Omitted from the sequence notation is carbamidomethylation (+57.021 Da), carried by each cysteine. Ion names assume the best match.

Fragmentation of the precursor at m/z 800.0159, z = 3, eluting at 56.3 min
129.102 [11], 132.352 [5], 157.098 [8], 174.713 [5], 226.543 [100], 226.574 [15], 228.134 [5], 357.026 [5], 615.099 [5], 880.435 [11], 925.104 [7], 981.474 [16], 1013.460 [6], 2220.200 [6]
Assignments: 880.435 is y8 | 981.474 is y9 +T | 157.098 is b2 +GV | 228.134 is b3 +A | 129.102 is a2
Proposed peptide: GVAM[Oxidation]SM[Oxidation]YNTDDSITGFAHSSFK, 0.60

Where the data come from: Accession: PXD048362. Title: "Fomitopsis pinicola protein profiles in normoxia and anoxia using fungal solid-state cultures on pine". Sample species: Fomitopsis pinicola. The digest was prepared with trypsin. The spectra were recorded on Orbitrap Exploris 480.